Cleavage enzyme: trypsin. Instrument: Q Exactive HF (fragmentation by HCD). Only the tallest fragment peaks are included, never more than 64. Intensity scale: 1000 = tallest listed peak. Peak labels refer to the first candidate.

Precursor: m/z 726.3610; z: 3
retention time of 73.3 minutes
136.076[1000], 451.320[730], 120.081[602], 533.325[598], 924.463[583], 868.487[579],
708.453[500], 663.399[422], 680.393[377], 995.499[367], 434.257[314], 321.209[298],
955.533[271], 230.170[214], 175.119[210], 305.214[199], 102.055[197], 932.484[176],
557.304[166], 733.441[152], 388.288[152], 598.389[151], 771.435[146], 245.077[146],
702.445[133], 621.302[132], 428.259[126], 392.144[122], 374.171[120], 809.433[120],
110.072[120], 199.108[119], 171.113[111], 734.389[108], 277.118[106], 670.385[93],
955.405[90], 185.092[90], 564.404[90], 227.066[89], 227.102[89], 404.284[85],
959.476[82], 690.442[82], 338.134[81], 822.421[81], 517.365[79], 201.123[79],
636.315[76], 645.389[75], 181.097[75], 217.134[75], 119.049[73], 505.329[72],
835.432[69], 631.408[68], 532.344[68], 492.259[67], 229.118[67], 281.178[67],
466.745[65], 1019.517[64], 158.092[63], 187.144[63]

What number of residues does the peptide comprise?
The peptide has 16 residues.

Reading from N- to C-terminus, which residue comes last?
Arginine [R].

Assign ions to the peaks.
mz,ion
102.055,immonium E
120.081,immonium F
136.076,immonium Y
158.092,y1-NH3
171.113,AV internal
175.119,y1
181.097,PT-H2O internal
185.092,SP internal
199.108,PT internal
227.066,ED-H2O internal
245.077,ED internal
277.118,FE internal
305.214,whole tag
392.144,FED internal
428.259,y4-CH4SO
434.257,b1
466.745,y8²⁺
492.259,y4
505.329,a2
533.325,b2
557.304,y5-CH4SO
621.302,y5
670.385,y6-CH4SO
680.393,b3
734.389,y6
771.435,y7-CH4SO
809.433,b4
835.432,y7
868.487,y8-CH4SO
924.463,b5
932.484,y8
995.499,b6
1019.517,y9

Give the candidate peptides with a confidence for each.
[TMTpro]-EVFEDAYSPTIEAVM[Oxidation]R, probability 99%

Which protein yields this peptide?
Uncharacterized protein F8M21_160 (F8M21_160, Q9LXF5), residues 337 to 352 (not unique: other genes encoding it, 2).

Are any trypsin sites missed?
No, none.